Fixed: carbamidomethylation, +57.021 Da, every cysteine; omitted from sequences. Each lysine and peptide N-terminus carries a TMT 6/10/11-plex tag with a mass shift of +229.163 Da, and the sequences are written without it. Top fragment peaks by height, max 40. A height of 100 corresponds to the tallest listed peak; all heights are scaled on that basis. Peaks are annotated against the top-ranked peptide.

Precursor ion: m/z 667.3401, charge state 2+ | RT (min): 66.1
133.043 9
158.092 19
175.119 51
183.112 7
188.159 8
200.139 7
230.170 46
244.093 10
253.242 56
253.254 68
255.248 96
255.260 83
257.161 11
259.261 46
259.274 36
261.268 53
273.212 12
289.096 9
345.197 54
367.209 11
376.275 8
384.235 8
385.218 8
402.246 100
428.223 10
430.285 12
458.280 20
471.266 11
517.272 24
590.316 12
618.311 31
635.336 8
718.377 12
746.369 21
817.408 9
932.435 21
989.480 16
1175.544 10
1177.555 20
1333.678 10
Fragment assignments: 175.12 (y1 +R), 402.25 (y3 +QV), 517.27 (y4 +N(deam)), 989.48 (y8), 345.20 (b1 +D), 458.28 (b2 +I), 618.31 (b3 +C), 746.37 (b4 +Q), 817.41 (b5 +A), 932.44 (b6 +N(deam)), 158.09 (y1-17), 257.16 (y2-17), 384.24 (y3-18), 385.22 (y3-17), 430.29 (a2), 590.32 (a3), 718.38 (a4), 1333.68 (p), 133.04 (immonium C(cam)), 230.17 (intact tag)
Peptide: DICQAN(deam)QVR (99%)
PTMs: deamidation on N6 | Elemental formula: C51[13C]4H93N16[15N]O19S | Mass error: -0.2 ppm | Intensity explained: 46% | Cleavages seen: 7 of 8 | Precursor neutral mass: 1332.666 Da | Stretches of unproven order: Q7-V8

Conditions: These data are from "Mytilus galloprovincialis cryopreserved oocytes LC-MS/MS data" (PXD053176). The sample originates from Mytilus galloprovincialis. The sample: material: oocytes; multiplexed conditions: seawater control, DMSO 1.5 M, ethylene glycol 1.5 M, each cryoprotectant with flash freezing or monitored slow freezing; fraction: 1. Digestion of the proteins employed trypsin. Data acquired on LTQ Orbitrap Elite.